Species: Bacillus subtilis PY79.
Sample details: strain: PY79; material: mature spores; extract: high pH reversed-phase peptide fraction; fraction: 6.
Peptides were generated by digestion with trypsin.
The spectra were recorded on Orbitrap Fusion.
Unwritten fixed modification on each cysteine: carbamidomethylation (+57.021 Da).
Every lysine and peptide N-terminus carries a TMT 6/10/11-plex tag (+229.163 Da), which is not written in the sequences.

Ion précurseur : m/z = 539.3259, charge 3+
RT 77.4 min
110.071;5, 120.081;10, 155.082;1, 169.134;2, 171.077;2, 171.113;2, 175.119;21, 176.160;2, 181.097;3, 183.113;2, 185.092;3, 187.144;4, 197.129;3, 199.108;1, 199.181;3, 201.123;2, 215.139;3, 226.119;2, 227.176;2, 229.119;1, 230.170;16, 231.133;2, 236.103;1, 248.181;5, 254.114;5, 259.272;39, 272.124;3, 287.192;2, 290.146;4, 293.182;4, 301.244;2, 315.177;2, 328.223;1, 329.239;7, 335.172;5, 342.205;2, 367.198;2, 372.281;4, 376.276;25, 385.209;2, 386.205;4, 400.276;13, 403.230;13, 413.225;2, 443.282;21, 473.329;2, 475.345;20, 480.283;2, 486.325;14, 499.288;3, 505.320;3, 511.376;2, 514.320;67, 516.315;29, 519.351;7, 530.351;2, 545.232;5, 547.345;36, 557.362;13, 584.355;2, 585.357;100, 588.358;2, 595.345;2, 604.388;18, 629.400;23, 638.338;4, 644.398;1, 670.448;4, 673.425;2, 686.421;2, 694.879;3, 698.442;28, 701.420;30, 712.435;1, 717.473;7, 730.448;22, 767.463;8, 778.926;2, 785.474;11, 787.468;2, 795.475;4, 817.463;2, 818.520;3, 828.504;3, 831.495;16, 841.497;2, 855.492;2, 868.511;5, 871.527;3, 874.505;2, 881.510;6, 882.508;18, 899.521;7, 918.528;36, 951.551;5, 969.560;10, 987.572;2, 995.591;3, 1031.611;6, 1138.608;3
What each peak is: y1 175.119 | y2 290.146 | y3 403.230 | y4 516.315 | y5 629.400 | y6 730.448 | y7 831.495 | y8 918.528 | y9 1031.611 | b1 329.239 | b2 443.282 | b3 514.320 | b4 585.357 | b5 698.442 | b6 785.474 | b8 987.572 | y3-NH3 386.205 | y4-NH3 499.288 | y6-H2O 712.435 | b6-H2O 767.463 | b7-H2O 868.511 | b8-H2O 969.560 | a1 301.244 | a3 486.325 | a4 557.362 | a5 670.448 | IS-H2O internal 183.113 | TL-CO internal 187.144 | TL-H2O internal 197.129 | LL-CO internal 199.181 | IS internal 201.123 | TL internal 215.139 | LL internal 227.176 | LD internal 229.119 | TLL internal 328.223 | LLD internal 342.205 | tag ion 230.170
Possible sequences:
1. VNAAISTTLLLDR 99%
Modifications: only the fixed ones | Monoisotopic mass: 1614.9508 Da | Cleavages seen: 12 of 12 | Protein: 5'-methylthioadenosine/S-adenosylhomocysteine nucleosidase (mtnN, O32028) | Position in protein: 53-65 | Measured neutral mass: 1614.956 Da